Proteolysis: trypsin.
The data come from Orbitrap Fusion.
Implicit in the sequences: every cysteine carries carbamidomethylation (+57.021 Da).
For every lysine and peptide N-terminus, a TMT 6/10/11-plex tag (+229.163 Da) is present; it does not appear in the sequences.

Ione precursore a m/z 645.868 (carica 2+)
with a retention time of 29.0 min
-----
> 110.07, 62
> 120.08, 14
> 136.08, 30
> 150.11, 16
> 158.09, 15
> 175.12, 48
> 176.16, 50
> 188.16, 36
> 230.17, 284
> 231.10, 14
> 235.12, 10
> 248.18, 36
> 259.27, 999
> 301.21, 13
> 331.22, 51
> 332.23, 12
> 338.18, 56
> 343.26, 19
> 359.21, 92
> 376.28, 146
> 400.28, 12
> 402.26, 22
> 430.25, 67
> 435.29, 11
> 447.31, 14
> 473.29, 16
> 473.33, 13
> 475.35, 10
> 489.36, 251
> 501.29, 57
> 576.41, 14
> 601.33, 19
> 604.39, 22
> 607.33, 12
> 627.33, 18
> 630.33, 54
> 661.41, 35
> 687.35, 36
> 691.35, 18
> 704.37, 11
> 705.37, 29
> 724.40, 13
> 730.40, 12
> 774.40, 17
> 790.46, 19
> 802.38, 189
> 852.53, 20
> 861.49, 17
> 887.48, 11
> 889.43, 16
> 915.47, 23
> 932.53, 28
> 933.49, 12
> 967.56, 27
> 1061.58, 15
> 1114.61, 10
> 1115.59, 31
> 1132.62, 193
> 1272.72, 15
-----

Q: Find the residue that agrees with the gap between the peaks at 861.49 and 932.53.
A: Between the peaks lies a gap of 71.04, matching alanine (A), for which the residue mass is 71.04.

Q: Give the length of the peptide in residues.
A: 8 residues.

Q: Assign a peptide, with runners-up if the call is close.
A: EAAEGDLK
Estimated confidence: very high

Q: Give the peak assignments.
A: y1 +K = 376.28 | y2 +L = 489.36 | y3 +D = 604.39 | y4 +G = 661.41 | y5 +E = 790.46 | y6 +A = 861.49 | y7 +A = 932.53 | b1 +E = 359.21 | b2 +A = 430.25 | b3 +A = 501.29 | b4 +E = 630.33 | b5 +G = 687.35 | b6 +D = 802.38 | b7 +L = 915.47 | a1 = 331.22 | a2 = 402.26 | a3 = 473.29 | intact tag = 230.17

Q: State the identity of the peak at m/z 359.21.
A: The signal at m/z 359.21 is annotated b1: the first residue (E), charge 1+.